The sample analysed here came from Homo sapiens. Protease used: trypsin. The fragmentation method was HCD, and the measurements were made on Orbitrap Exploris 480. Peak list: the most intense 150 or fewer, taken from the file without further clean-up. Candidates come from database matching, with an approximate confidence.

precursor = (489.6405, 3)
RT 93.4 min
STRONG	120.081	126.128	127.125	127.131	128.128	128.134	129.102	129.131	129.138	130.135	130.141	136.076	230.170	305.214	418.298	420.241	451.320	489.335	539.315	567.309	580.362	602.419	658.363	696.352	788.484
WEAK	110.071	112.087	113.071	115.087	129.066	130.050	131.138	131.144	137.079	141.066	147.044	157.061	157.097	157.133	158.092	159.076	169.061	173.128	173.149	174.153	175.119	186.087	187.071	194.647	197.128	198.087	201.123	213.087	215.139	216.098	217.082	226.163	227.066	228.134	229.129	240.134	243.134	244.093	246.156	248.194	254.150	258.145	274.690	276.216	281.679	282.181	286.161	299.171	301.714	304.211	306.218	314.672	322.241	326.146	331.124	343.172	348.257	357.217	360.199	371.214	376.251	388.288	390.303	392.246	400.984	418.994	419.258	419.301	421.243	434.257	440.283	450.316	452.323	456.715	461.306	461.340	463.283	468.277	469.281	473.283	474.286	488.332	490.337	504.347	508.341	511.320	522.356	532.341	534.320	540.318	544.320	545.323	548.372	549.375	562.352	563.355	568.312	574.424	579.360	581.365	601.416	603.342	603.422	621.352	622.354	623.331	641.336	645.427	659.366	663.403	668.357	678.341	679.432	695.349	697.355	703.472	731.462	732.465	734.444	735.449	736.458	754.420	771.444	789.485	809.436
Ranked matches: {"[+304.2071]-LALEGVEK[+304.2071]": "99%"}
Elemental formula: C54[13C]14H117N11[15N]4O19
Protein match: Microtubule-associated protein RP/EB family member 2 (MAPRE2, Q15555)
Order not shown by the fragments: A2-L3
Ions assigned: reporter ion 130.141; reporter ion 127.131; reporter ion 128.134; reporter ion 130.135; reporter ion 129.131; reporter ion 128.128; reporter ion 129.138; reporter ion 127.125; reporter ion 126.128; y1 451.320; b1 418.298; y2 580.362; b3 602.419; cleaved tag 305.214; b5 788.484; b4 731.462; a1 390.303; y2-H2O 562.352; b3 M+1 603.422; y2-H2O 2+ 281.679; b5 M+1 789.485; y2 M+1 581.365; y1 M+1 452.323; a3 574.424; b1 M+1 419.301; y1 2+ 226.163; y4 736.458; a2 461.340; reporter ion 131.138; b4 M+1 732.465; y2-H2O 2+ M+1 282.181; reporter ion 131.144; a4 703.472; y3 679.432; cleaved tag M+1 306.218; y2-H2O M+1 563.355